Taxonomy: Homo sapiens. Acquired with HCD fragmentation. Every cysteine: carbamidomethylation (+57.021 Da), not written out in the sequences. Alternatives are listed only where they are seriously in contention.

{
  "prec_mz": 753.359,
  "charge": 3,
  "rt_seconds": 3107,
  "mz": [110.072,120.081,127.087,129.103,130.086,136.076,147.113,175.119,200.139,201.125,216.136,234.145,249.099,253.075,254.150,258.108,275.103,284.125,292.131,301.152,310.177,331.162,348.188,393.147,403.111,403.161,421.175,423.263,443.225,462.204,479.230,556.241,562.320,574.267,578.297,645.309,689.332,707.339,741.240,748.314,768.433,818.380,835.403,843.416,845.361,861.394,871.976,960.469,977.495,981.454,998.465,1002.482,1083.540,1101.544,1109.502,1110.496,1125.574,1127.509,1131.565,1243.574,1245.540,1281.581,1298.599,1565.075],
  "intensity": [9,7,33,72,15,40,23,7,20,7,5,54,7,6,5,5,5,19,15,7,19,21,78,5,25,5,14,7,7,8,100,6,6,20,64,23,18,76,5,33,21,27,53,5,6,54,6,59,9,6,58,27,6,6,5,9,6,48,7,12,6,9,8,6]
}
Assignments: 147.113 (y1); 234.145 (y2); 348.188 (y3); 479.230 (y4); 578.297 (y5); 707.339 (y6); 835.403 (y7); 998.465 (y8); 1127.509 (y9); 1298.599 (y10); 574.267 (b5); 960.469 (b8); 1131.565 (b9); 129.103 (y1-18); 130.086 (y1-17); 216.136 (y2-18); 331.162 (y3-17); 462.204 (y4-17); 689.332 (y6-18); 818.380 (y7-17); 1109.502 (y9-18); 1281.581 (y10-17); 120.081 (b2-18^2); 1243.574 (b10-17); 258.108 (int. QE); 292.131 (int. YQ); 301.152 (int. K[+43.0058]E); 403.161 (int. EYQ-18); 421.175 (int. EYQ); 136.076 (Y immonium)
Top candidate: KQDMACLLK[+43.0058]EYQEVMNSK
Estimated confidence: fairly high, 95%
Could also be: n/a
PTMs: carbamylation on K9
Chemical formula: C94H156N26O32S3
Share of listed intensity explained: 69%
Bond coverage: 11 of 17
Precursor neutral mass: 2257.055 Da